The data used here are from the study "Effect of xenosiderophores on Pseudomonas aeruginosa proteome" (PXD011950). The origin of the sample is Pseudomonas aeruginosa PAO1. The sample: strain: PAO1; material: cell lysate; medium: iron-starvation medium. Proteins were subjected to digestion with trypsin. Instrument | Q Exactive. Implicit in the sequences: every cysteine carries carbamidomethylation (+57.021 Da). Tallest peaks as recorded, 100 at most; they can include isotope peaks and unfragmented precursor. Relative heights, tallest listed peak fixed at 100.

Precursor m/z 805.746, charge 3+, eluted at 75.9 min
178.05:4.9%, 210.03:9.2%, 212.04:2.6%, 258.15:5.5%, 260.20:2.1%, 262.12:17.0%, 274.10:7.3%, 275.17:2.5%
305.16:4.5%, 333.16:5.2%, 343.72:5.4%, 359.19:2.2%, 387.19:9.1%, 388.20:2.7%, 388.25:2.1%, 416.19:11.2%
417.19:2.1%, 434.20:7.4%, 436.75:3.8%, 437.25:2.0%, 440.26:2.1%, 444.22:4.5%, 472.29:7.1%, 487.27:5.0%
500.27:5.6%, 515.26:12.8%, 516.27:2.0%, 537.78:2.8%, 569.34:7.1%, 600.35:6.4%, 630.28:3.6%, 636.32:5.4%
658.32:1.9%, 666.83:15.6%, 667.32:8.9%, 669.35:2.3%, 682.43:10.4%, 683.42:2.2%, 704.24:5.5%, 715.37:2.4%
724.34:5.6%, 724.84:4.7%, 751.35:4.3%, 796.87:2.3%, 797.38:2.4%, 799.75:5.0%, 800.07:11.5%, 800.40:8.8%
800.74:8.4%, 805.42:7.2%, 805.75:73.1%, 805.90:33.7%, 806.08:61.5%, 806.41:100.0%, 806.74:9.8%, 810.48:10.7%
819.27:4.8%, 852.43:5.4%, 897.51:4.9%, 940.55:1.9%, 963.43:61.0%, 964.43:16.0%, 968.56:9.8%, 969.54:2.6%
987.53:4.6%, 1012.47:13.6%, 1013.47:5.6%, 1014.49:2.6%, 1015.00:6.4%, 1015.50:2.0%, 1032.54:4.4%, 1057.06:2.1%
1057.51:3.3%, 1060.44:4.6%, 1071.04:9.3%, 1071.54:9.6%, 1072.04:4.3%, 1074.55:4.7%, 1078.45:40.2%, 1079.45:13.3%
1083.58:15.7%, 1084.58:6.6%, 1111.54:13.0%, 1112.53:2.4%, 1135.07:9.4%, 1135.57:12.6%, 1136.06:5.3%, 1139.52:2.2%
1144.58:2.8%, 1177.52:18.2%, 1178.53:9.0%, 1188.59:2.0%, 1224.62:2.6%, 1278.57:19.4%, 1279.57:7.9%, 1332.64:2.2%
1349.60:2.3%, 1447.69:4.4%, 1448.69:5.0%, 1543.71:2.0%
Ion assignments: y2-NH3 = 258.15 | int SAN[Deamidated] = 274.10 | y2 = 275.17 | y6^2 = 343.72 | y3 = 388.25 | y8^2 = 436.75 | y8^2 13C = 437.25 | b8-H2O^2 = 440.26 | y10^2 = 537.78 | b5 = 569.34 | y13-NH3^2 = 658.32 | y13^2 = 666.83 | b6 = 682.43 | b6 13C = 683.42 | y14^2 = 724.34 | y14^2 13C = 724.84 | y15-NH3^2 = 751.35 | p-H2O^3 = 799.75 | p-NH3^3 = 800.07 | p-NH3^3 13C = 800.40 | p-NH3^3 13C2 = 800.74 | p^3 = 805.75 | p^3 13C = 806.08 | p^3 13C2 = 806.41 | b7 = 810.48 | b8 = 897.51 | a9 = 940.55 | b9 = 968.56 | y9 = 987.53 | b20^2 = 1014.49 | b20^2 13C = 1015.00 | b20^2 13C2 = 1015.50 | y10-NH3 = 1057.51 | b21^2 = 1071.04 | b21^2 13C = 1071.54 | b21^2 13C2 = 1072.04 | y10 = 1074.55 | b10 = 1083.58 | b10 13C = 1084.58 | b22^2 = 1135.07 | b22^2 13C = 1135.57 | b22^2 13C2 = 1136.06 | y11 = 1188.59 | y13 = 1332.64 | y14 = 1447.69 | y14 13C = 1448.69 | b15 = 1543.71
Interpretation: IRDLALQSAN[Deamidated]GSNSDADRAALQK - confident, 99%
Modified residues: deamidation on N10
Elemental formula: C98H167N33O38
Intensity explained: 52%
Bond coverage: 14 of 22
Neutral mass: 2414.216 Da